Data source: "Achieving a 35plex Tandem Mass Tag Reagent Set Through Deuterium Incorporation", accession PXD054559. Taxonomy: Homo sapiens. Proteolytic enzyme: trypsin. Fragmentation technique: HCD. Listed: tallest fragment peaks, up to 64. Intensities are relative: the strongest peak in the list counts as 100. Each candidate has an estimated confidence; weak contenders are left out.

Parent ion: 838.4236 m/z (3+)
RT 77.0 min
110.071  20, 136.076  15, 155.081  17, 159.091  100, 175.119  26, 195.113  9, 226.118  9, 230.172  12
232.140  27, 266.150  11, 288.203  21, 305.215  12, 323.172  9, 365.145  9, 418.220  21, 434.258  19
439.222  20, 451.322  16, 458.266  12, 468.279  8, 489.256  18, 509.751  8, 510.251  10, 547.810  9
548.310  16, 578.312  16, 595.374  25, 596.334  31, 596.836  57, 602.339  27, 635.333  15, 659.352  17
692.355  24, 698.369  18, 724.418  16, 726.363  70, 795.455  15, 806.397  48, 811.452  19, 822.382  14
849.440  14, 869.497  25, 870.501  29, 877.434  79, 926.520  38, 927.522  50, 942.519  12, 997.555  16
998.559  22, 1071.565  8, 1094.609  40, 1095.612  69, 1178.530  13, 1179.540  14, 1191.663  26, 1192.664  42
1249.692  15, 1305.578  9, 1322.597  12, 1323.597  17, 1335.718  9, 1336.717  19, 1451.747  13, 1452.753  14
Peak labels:
155.08: internal-GP
159.09: Imm-W
175.12: y1
195.11: internal-PP
226.12: internal-PAG
232.14: y2
266.15: internal-PPA
305.22: whole tag
323.17: internal-GPPA
418.22: y3
434.26: b1
489.26: y4
547.81: y11^2+
578.31: b3
596.33: y12^2+
602.34: y5
635.33: b4
659.35: y14-18^2+
692.36: b5
806.40: b6
849.44: a7
869.50: y8
877.43: b7
926.52: y9
997.56: y10
1094.61: y11
1178.53: b9
1179.54: b9 iso1
1191.66: y12
1322.60: b11
1323.60: b11 iso1
1335.72: y14
Candidate: [+304.2071]-EGSGGNAWDSGPPAGPGILAWGR [0.99]
Molecular formula: C105[13C]7H166N30[15N]2O34
Calculated mass: 2512.2420 Da
Cleavages seen: 17 of 22
Taxon: Homo sapiens